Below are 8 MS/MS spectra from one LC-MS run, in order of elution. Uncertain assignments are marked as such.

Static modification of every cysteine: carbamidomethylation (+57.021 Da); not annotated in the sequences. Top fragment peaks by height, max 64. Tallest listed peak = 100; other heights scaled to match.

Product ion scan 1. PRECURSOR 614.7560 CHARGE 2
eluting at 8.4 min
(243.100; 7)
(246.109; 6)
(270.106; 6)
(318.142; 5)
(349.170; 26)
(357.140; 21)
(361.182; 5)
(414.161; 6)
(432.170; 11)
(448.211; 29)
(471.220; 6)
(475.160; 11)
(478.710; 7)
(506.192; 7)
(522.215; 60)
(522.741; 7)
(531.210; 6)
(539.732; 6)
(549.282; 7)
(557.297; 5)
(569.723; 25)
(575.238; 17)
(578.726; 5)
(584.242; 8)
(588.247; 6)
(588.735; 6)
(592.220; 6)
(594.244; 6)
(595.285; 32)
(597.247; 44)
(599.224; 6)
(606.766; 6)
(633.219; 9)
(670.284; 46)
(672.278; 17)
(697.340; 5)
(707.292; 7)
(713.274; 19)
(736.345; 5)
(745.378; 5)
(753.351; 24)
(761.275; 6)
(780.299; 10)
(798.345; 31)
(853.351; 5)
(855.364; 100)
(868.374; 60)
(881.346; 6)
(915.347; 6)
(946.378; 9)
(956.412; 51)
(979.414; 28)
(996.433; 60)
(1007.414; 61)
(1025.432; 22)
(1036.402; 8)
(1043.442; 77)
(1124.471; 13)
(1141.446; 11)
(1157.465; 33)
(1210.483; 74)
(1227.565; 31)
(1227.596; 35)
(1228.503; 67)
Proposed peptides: no reliable match

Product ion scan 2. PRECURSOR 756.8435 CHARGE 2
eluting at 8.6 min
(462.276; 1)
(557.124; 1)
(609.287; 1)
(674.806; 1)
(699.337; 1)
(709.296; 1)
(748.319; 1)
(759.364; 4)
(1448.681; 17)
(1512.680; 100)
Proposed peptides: none found

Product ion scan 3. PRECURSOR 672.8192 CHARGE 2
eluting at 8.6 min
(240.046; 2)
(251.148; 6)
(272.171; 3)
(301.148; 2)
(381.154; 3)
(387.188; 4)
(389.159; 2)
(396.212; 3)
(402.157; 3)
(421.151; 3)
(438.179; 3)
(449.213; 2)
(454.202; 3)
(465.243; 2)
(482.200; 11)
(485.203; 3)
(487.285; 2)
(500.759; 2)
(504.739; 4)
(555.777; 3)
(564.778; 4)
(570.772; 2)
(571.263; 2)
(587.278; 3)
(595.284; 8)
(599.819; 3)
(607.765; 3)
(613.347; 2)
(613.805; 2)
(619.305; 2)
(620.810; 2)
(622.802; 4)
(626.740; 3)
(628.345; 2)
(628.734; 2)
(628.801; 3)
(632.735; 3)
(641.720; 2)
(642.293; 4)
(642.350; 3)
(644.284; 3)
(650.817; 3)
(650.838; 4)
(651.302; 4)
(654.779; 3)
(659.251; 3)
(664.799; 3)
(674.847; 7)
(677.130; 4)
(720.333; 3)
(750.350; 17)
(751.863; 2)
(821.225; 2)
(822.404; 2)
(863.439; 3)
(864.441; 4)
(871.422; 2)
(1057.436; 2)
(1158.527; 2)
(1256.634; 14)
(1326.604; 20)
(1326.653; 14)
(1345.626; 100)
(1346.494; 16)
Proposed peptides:
  TDQHISGSICAR [0.80]
Peak identities: 389.159 y3-NH3, 454.202 a4, 482.200 b4, 500.759 y9^2, 555.777 y10-H2O^2, 564.778 y10^2, 595.284 b5, 750.350 y7, 863.439 y8

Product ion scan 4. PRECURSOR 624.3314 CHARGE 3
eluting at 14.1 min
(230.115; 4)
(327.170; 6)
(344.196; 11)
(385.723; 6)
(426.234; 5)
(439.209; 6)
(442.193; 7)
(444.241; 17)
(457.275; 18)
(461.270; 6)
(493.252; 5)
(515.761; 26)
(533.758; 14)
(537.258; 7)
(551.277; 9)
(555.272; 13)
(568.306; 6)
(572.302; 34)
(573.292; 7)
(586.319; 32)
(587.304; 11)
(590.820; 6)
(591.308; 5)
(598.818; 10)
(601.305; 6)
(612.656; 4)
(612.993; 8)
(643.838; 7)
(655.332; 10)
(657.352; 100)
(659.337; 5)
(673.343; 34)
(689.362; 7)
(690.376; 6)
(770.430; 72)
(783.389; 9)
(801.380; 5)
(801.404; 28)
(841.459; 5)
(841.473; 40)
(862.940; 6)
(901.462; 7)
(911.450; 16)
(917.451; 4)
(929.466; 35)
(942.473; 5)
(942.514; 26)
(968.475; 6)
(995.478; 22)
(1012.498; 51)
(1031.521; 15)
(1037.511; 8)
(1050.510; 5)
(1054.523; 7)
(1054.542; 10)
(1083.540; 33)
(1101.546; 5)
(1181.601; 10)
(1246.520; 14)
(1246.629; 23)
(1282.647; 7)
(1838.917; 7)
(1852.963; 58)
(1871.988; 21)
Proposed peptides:
  WKPNFQWNDPRVRK [0.30]
Peak identities: 551.277 b8^2, 590.820 y9-H2O^2, 591.308 y9-NH3^2, 655.332 b5-H2O, 673.343 b5, 783.389 b6-H2O, 801.404 b6, 862.940 b13^2, 1101.546 b8, 1181.601 y9-NH3

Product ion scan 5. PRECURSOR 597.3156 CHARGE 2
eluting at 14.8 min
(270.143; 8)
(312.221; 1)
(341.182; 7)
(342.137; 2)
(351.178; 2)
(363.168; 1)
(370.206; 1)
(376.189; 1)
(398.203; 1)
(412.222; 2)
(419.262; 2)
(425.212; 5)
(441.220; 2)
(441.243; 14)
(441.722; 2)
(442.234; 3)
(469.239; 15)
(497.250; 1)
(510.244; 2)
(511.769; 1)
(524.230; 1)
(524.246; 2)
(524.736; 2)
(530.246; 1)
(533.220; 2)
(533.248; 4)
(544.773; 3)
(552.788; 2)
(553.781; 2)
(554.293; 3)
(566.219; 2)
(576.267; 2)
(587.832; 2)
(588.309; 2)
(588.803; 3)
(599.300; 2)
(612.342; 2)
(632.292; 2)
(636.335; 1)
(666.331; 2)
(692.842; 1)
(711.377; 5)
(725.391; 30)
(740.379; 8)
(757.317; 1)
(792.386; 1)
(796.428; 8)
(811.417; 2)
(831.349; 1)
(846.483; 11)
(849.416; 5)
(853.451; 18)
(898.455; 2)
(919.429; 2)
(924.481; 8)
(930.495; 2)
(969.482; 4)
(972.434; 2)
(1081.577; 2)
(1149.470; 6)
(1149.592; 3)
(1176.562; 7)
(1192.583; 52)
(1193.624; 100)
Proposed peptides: unidentified

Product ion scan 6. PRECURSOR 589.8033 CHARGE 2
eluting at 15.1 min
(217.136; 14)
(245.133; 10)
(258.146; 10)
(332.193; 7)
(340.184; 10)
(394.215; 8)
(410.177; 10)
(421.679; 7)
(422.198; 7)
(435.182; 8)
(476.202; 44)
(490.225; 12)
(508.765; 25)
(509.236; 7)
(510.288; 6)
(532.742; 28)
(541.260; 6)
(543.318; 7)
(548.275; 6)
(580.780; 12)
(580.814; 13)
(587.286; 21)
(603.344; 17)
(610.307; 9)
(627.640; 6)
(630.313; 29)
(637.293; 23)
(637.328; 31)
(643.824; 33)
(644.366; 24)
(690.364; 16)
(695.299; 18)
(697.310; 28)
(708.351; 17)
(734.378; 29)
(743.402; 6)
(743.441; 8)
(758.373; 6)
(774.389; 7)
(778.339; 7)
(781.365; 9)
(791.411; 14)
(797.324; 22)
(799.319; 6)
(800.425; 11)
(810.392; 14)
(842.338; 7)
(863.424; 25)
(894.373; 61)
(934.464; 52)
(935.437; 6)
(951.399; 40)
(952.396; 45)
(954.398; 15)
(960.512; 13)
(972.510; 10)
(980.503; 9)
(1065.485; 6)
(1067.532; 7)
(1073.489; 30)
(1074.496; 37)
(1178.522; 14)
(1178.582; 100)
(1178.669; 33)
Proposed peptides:
  LMAEMSLAGQK [0.70]
Peak identities: 217.136 a2, 245.133 b2, 258.146 y2-NH3, 332.193 y3, 603.344 y6, 734.378 y7, 863.424 y8, 934.464 y9, 1178.582 parent

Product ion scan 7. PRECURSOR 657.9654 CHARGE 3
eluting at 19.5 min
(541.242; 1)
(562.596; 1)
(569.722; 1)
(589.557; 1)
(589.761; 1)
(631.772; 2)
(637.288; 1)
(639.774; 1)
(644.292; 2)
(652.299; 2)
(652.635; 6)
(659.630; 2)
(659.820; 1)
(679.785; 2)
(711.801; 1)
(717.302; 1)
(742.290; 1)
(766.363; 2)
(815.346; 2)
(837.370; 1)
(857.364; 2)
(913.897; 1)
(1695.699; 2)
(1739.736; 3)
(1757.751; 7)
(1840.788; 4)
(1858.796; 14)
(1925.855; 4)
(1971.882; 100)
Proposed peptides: unknown

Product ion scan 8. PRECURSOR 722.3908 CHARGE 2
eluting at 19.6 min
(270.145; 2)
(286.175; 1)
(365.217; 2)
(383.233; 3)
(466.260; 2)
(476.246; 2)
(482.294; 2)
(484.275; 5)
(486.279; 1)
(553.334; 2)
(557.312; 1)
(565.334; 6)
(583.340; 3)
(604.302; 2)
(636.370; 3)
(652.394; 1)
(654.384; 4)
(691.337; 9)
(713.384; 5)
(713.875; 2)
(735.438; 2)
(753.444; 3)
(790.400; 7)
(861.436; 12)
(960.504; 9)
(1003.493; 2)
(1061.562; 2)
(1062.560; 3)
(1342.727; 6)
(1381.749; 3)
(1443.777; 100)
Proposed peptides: unassigned

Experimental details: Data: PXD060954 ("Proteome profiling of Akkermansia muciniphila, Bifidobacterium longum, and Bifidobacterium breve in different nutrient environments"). Sample source (organism): Akkermansia muciniphila ATCC BAA-835. Sample conditions: strain: ATCC BAA-835; treatment: monoculture; medium: BHI base medium; material: cell pellet; time: 24 h. Protease: trypsin. The spectra were recorded on timsTOF Pro.